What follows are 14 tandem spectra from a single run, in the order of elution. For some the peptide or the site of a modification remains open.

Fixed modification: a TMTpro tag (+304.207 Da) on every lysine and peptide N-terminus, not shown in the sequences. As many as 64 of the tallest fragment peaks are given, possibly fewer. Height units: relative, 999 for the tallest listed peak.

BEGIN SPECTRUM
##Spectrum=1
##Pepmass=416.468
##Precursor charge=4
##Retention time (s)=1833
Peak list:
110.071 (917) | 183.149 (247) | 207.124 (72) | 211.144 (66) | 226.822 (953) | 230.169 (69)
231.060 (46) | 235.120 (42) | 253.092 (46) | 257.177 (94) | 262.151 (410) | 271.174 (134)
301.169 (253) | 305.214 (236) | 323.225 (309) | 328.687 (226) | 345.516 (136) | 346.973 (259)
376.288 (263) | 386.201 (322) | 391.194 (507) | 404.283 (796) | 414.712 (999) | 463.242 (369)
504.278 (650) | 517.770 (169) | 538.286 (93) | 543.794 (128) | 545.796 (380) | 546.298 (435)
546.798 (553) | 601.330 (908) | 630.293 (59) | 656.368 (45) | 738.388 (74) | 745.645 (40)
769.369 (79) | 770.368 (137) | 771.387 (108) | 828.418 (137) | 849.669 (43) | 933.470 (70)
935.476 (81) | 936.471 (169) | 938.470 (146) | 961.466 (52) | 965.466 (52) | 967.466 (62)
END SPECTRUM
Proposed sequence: VHDDGPHPIESR
Certainty: moderate
Other candidates: VHDDGPHPLESR, very low
Leucine and isoleucine cannot be told apart here.
Fragment matches under the best match:
110.071,imm H
183.149,PI-CO internal
207.124,PH-CO internal
211.144,PI internal
231.060,DD internal
235.120,PH internal
253.092,HD internal
262.151,y2
271.174,b2²⁺
301.169,y5²⁺
305.214,cleaved tag
328.687,b3²⁺
376.288,a1
386.201,b4²⁺
391.194,y3
404.283,b1
414.712,b5²⁺
463.242,b6²⁺
504.278,y4
601.330,y5
630.293,y11²⁺
656.368,b3
738.388,y6
828.418,b5

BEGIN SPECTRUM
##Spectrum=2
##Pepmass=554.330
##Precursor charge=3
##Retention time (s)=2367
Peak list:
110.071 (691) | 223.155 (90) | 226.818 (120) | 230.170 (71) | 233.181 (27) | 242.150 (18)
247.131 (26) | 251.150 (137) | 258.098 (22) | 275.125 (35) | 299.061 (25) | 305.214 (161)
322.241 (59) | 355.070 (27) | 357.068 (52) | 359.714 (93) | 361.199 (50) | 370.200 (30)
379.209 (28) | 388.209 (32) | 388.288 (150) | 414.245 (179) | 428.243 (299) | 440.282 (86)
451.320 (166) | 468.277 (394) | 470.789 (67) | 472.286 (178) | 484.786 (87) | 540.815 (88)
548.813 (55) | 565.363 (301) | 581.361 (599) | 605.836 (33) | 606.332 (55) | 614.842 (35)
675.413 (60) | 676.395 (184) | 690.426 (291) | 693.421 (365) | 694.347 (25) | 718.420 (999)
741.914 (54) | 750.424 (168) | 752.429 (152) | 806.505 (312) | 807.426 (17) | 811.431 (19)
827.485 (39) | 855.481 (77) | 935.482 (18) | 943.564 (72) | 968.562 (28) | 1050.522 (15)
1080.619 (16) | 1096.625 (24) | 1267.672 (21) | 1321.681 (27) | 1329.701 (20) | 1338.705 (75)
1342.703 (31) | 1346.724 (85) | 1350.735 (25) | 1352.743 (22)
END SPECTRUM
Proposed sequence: YIHHLQNK
Certainty: very high
Mods: only the fixed ones | Calculated mass: 1659.9706 Da | Bond coverage: 7 of 7
Fragment matches:
110.071,imm H
223.155,IH-CO internal
242.150,LQ internal
247.131,HH-CO internal
251.150,IH internal
275.125,HH internal
305.214,cleaved tag
359.714,b3²⁺
379.209,HLQ internal
388.209,IHH internal
428.243,b4²⁺
440.282,a1
451.320,y1
468.277,b1
472.286,y5²⁺
484.786,b5²⁺
540.815,y6²⁺
548.813,b6²⁺
565.363,y2
581.361,b2
605.836,b7²⁺
675.413,y3-H2O
676.395,y3-NH3
690.426,a3
693.421,y3
718.420,b3
806.505,y4
827.485,a4
855.481,b4
943.564,y5
968.562,b5
1080.619,y6
1096.625,b6

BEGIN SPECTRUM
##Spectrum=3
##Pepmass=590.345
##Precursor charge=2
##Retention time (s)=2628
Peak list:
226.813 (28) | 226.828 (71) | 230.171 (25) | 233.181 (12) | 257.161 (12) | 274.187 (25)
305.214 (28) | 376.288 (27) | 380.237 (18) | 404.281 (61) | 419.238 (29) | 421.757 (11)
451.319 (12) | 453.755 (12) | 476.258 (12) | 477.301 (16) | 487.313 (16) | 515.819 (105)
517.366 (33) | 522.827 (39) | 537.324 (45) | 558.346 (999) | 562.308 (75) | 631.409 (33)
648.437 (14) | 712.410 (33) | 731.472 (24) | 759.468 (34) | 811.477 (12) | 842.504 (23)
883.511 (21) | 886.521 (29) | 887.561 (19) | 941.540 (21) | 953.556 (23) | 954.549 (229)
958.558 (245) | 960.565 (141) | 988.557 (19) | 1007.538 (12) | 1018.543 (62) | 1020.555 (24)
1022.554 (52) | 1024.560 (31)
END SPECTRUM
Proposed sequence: VLNQM[+15.9949]VR
Certainty: high
Mods: oxidation on M5 | Calculated mass: 1178.6766 Da | Bond coverage: 5 of 6
Fragment matches:
257.161,y2-NH3
274.187,y2
305.214,cleaved tag
376.288,a1
404.281,b1
517.366,b2
558.346,precursor-CH4SO²⁺
631.409,b3
712.410,y6-CH4SO
731.472,a4
759.468,b4
842.504,b5-CH4SO

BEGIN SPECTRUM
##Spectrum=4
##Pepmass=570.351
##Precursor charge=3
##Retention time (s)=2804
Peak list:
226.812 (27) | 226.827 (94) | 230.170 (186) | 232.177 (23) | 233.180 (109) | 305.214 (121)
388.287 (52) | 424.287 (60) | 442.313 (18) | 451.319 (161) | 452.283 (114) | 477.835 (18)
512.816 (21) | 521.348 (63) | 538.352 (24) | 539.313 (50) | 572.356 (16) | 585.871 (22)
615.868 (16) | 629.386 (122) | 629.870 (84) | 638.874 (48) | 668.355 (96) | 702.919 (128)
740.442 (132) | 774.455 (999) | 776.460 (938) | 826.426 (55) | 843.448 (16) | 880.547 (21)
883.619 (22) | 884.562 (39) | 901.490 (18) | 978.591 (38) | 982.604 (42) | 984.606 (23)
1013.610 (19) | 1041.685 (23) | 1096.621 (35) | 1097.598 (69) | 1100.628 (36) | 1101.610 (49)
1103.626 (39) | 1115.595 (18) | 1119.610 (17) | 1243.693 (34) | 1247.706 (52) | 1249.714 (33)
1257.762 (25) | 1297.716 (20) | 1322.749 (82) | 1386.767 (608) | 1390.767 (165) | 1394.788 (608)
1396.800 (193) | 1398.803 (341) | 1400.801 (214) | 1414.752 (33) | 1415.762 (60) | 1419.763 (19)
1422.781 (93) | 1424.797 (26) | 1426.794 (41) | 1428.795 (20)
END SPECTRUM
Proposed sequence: FSESAKK
Certainty: high
Mods: only the fixed ones | Calculated mass: 1708.0341 Da | Bond coverage: 6 of 6
Fragment matches:
305.214,cleaved tag
424.287,a1
442.313,y2²⁺
451.319,y1
452.283,b1
477.835,y3²⁺
521.348,y4²⁺
539.313,b2
585.871,y5²⁺
629.386,y6²⁺
629.870,b6²⁺
668.355,b3
826.426,b5
883.619,y2
1041.685,y4
1257.762,y6

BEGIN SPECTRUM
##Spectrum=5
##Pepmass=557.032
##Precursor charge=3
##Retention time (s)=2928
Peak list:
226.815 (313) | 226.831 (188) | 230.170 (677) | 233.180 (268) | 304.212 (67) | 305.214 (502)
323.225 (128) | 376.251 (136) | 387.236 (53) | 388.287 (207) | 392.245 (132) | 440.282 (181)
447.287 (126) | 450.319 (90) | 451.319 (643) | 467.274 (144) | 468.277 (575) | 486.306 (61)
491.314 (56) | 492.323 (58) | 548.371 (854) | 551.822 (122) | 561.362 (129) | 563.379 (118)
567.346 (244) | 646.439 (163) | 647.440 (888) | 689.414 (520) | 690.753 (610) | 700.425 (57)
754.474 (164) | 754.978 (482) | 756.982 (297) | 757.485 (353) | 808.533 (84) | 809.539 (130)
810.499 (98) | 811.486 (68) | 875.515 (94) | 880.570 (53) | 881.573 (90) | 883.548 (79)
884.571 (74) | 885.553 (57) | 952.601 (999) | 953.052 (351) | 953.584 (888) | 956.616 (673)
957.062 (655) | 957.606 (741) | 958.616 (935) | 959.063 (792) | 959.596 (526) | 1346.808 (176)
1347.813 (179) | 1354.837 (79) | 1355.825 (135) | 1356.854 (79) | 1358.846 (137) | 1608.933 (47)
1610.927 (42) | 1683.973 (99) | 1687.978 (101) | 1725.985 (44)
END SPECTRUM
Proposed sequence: AALEKPK
Certainty: high
Mods: only the fixed ones | Calculated mass: 1668.0756 Da | Bond coverage: 5 of 6
Fragment matches:
305.214,cleaved tag
376.251,b1
447.287,b2
451.319,y1
548.371,y2
561.362,b5²⁺
689.414,b4

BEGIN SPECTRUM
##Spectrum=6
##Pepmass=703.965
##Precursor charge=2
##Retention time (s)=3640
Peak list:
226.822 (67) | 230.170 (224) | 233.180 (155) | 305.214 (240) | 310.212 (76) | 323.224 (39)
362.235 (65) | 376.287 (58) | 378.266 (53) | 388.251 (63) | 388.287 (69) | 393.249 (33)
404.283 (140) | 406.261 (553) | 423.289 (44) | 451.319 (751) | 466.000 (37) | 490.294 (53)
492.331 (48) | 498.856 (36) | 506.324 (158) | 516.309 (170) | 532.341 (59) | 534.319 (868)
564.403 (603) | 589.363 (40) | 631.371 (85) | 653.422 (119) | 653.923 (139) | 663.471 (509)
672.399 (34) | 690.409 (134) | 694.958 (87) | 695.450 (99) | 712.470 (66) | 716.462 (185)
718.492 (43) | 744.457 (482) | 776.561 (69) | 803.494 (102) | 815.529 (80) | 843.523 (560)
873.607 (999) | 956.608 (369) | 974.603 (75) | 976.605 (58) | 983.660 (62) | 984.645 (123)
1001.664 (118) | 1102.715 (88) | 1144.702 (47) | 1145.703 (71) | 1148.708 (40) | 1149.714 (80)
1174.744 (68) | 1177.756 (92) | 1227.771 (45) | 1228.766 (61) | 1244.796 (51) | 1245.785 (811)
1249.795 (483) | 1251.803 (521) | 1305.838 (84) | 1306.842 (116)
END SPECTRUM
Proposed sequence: TQPIVIK
Certainty: very high
Mods: only the fixed ones | Calculated mass: 1405.9154 Da | Bond coverage: 6 of 6
Fragment matches:
305.214,cleaved tag
310.212,PIV internal
378.266,a1
406.261,b1
451.319,y1
506.324,a2
516.309,b2-H2O
534.319,b2
564.403,y2
631.371,b3
663.471,y3
694.958,precursor-H2O²⁺
695.450,precursor-NH3²⁺
716.462,a4
744.457,b4
776.561,y4
815.529,a5
843.523,b5
873.607,y5
956.608,b6
984.645,y6-NH3
1001.664,y6
Probably co-isolated: VQGTLPPDKLK [z=3] - b2 532.341, b3 589.363, b4 690.409, b5 803.494, y6 1305.838

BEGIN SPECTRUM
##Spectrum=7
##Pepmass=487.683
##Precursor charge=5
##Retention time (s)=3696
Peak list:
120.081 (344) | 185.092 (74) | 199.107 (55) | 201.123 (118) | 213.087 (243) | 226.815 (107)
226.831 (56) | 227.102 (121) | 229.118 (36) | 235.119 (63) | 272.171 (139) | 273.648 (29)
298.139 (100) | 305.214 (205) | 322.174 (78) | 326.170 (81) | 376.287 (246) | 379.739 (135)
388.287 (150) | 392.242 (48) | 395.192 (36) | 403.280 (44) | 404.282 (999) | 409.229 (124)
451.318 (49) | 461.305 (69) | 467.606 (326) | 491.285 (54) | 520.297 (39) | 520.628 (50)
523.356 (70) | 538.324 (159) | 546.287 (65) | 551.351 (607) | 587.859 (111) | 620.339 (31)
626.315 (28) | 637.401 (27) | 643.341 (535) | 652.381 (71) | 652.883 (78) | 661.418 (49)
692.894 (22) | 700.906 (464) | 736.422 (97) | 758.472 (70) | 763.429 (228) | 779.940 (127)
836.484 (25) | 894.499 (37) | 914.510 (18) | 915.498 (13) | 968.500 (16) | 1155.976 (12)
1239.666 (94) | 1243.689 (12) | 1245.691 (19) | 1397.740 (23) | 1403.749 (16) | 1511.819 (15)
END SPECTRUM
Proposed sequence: VFPDLSAPEVKPHHPR
Certainty: very high
Mods: only the fixed ones | Calculated mass: 2433.3778 Da | Bond coverage: 13 of 15
Fragment matches:
120.081,imm F
185.092,PD-CO internal
199.107,PE-CO internal
201.123,LS internal
213.087,PD internal
227.102,PE internal
229.118,DL internal
235.119,PH internal
272.171,y2
273.648,y4²⁺
298.139,APE internal
305.214,cleaved tag
322.174,y5²⁺
326.170,PDL internal
376.287,a1
392.242,y7³⁺
404.282,b1
409.229,y3
467.606,y9³⁺
491.285,y10³⁺
520.297,y11³⁺
520.628,y11³⁺+i
523.356,a2
538.324,y6²⁺
546.287,y4
551.351,b2
587.859,y7²⁺
626.315,y5-NH3
643.341,y5
652.381,y8²⁺
652.883,y8²⁺+i
661.418,EVK internal
700.906,y9²⁺
736.422,y10²⁺
758.472,PEVK internal
763.429,b4
779.940,y11²⁺
836.484,y12²⁺

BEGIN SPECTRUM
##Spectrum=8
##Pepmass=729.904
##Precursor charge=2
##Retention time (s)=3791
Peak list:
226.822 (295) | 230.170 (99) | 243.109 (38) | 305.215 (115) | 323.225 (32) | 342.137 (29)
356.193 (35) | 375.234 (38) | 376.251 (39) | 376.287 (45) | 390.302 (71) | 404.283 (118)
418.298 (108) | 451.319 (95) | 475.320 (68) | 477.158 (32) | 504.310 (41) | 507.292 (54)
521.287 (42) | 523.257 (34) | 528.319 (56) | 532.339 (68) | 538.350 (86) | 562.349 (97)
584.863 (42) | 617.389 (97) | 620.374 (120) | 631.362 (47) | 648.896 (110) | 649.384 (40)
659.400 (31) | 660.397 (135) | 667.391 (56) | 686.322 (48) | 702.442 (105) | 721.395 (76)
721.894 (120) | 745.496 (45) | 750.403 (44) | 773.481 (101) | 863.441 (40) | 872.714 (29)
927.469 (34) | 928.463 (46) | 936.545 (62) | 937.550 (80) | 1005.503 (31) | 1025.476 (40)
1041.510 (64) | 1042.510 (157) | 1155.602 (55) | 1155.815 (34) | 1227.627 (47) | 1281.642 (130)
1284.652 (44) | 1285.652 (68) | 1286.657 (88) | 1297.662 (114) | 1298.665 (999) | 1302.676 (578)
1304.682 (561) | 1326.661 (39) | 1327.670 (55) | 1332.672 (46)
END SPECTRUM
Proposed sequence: INQIYFSNR
Certainty: high
Mods: only the fixed ones | Calculated mass: 1457.7952 Da | Bond coverage: 5 of 8
Fragment matches:
305.215,cleaved tag
390.302,a1
418.298,b1
523.257,y4
532.339,b2
660.397,b3
686.322,y5
721.395,precursor-NH3²⁺
721.894,precursor-NH3²⁺+i
773.481,b4
927.469,y7
936.545,b5
1041.510,y8

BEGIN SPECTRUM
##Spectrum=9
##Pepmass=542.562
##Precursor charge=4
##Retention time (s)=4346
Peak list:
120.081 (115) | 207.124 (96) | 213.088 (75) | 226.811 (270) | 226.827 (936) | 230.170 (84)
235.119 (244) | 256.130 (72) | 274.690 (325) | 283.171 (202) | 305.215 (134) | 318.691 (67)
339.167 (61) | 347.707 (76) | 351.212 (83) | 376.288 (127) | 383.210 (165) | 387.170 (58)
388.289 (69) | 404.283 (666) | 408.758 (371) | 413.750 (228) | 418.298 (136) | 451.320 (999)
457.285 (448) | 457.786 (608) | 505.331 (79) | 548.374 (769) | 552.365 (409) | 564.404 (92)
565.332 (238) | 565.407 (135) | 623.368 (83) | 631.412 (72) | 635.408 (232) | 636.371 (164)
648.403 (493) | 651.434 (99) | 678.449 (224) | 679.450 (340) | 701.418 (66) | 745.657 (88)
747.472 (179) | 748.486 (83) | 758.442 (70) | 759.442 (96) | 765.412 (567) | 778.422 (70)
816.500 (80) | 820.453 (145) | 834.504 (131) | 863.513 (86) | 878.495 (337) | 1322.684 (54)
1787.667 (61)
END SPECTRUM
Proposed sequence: VPFVSPASTNPDVTK
Certainty: very high
Mods: only the fixed ones | Calculated mass: 2166.2182 Da | Bond coverage: 8 of 14
Fragment matches:
120.081,imm F
256.130,SPA internal
305.215,cleaved tag
376.288,a1
404.283,b1
451.320,y1
552.365,y2
648.403,b3
651.434,y3
747.472,b4
816.500,b5-H2O
834.504,b5
863.513,y5
Probably co-isolated: LM[+15.9949]AELLSPK [z=3] - y2 548.374, b2 565.332, y3 635.408, b3 636.371, y4 748.486, b4 765.412, b5 878.495

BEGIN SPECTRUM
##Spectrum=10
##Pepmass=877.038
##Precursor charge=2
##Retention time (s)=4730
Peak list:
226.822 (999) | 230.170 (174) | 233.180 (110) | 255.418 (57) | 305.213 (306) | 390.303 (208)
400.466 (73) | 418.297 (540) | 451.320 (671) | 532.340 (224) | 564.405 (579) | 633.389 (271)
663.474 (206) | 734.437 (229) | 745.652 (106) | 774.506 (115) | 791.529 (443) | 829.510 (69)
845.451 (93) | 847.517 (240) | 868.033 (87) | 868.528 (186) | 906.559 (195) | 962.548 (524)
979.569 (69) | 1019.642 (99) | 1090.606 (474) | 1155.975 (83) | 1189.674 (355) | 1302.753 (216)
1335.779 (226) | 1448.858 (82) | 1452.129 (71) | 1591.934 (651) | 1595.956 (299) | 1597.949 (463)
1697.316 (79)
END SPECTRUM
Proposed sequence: INTTLDQVLK
Certainty: very high
Mods: only the fixed ones | Calculated mass: 1752.0642 Da | Bond coverage: 9 of 9
Fragment matches:
305.213,cleaved tag
390.303,a1
418.297,b1
451.320,y1
532.340,b2
564.405,y2
633.389,b3
663.474,y3
734.437,b4
774.506,y4-NH3
791.529,y4
829.510,b5-H2O
847.517,b5
868.033,precursor-H2O²⁺
868.528,precursor-NH3²⁺
906.559,y5
962.548,b6
1019.642,y6
1090.606,b7
1189.674,b8
1302.753,b9
1335.779,y9

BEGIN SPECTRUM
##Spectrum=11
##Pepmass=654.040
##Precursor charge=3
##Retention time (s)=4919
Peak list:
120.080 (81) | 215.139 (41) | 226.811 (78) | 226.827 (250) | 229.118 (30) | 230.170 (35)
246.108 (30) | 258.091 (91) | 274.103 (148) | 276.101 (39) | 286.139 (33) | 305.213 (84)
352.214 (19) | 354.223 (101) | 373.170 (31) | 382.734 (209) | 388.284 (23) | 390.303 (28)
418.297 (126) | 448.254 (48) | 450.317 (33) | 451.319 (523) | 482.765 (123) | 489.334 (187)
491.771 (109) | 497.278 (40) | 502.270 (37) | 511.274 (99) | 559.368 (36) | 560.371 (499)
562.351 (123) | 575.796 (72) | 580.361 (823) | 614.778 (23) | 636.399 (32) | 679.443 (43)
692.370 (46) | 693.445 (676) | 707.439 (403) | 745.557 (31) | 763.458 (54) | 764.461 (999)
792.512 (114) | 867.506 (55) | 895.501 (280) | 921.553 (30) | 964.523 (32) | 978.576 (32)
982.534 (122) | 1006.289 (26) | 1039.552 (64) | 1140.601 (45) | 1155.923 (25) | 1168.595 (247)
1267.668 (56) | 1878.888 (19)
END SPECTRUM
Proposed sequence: LAAFGMSGEVIEK
Certainty: very high
Mods: only the fixed ones | Calculated mass: 1959.0996 Da | Bond coverage: 12 of 12
Fragment matches:
120.080,imm F
229.118,EV internal
258.091,GMS-H2O internal
274.103,SGE internal
276.101,GMS internal
286.139,GEV internal
305.213,cleaved tag
373.170,SGEV internal
390.303,a1
418.297,b1
451.319,y1
489.334,b2
560.371,b3
562.351,y2-H2O
580.361,y2
679.443,a4
693.445,y3
707.439,b4
764.461,b5
792.512,y4
867.506,a6
895.501,b6
921.553,y5
964.523,b7-H2O
978.576,y6
982.534,b7
1039.552,b8
1140.601,a9
1168.595,b9
1267.668,b10

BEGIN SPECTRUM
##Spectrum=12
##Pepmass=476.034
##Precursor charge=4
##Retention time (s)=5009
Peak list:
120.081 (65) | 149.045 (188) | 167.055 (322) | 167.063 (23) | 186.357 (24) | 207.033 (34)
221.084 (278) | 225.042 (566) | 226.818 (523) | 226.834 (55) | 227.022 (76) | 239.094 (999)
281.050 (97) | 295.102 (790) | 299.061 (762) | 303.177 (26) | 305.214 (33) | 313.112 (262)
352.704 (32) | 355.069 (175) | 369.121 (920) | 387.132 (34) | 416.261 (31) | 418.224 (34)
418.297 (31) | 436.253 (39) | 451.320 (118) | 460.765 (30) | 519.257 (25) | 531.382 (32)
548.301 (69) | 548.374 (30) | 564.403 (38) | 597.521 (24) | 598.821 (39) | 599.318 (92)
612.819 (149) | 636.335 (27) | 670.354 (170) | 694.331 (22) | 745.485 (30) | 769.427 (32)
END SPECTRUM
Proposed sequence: RQDMIFEILK
Certainty: high
Mods: only the fixed ones | Calculated mass: 1900.1101 Da | Bond coverage: 6 of 9
Fragment matches:
120.081,imm F
305.214,cleaved tag
352.704,b3²⁺
418.224,b4²⁺
451.320,y1
548.301,b6²⁺
564.403,y2
612.819,b7²⁺

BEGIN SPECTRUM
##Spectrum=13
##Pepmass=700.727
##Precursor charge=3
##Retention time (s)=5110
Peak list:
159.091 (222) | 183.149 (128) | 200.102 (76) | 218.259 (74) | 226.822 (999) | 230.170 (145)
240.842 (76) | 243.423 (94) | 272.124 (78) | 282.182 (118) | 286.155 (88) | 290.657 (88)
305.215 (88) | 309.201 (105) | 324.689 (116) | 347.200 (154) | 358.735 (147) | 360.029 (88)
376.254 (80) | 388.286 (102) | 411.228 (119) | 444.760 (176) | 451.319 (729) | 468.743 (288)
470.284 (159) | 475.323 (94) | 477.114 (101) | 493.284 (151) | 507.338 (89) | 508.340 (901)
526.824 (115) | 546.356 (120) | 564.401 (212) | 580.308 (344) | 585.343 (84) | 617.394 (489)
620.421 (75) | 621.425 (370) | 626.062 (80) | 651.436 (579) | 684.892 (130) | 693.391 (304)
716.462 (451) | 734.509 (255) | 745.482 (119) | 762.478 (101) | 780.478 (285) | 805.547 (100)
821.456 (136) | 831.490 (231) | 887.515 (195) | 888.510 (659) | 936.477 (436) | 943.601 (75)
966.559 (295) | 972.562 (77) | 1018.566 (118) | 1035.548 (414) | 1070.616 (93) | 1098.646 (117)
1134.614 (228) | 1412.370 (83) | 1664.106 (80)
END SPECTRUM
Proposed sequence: M[+15.9949]QLQDVVWESLK
Certainty: very high
Mods: oxidation on M1 | Calculated mass: 2099.1582 Da | Bond coverage: 10 of 11
Fragment matches:
159.091,imm W
305.215,cleaved tag
451.319,y1
564.401,y2
580.308,b2
651.436,y3
693.391,b3
780.478,y4
821.456,b4
936.477,b5
966.559,y5
1035.548,b6
1070.616,b7-CH4SO
1134.614,b7

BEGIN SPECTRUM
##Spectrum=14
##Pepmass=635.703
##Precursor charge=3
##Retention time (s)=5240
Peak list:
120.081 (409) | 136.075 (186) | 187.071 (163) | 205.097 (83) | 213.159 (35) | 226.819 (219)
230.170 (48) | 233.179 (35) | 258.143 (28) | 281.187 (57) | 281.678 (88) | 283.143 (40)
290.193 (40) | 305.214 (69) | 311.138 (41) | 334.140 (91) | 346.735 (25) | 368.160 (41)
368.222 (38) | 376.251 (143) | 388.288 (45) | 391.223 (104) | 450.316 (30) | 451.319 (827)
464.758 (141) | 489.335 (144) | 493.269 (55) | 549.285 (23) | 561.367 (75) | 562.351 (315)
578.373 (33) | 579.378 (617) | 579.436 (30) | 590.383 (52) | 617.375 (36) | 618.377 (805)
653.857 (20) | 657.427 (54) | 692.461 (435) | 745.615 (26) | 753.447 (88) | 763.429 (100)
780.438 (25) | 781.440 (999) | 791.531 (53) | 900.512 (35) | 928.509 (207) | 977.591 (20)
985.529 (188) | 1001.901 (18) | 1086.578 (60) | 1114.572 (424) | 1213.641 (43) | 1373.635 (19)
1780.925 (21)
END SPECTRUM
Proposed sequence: ALEYFGEVLQK
Certainty: very high
Mods: only the fixed ones | Calculated mass: 1904.0904 Da | Bond coverage: 10 of 10
Fragment matches:
120.081,imm F
136.075,imm Y
187.071,GE internal
205.097,FG internal
213.159,VL internal
281.678,y2-NH3²⁺
283.143,YF-CO internal
290.193,y2²⁺
305.214,cleaved tag
311.138,YF internal
334.140,FGE internal
346.735,y3²⁺
368.160,YFG internal
376.251,b1
451.319,y1
489.335,b2
561.367,y2-H2O
562.351,y2-NH3
579.378,y2
590.383,a3
618.377,b3
692.461,y3
753.447,a4
763.429,b4-H2O
781.440,b4
791.531,y4
900.512,a5
928.509,b5
977.591,y6
985.529,b6
1086.578,a7
1114.572,b7
1213.641,b8

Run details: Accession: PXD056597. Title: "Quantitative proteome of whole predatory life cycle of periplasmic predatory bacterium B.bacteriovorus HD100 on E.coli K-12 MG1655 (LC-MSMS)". Derived from Bdellovibrio bacteriovorus HD100. Conditions of this sample: strain: HD100 and K-12 MG1655; material: cell pellet; genotype: wild type; medium: Ca/HEPES buffer. Enzymatic digestion was performed using trypsin. Recorded on Orbitrap Fusion Lumos.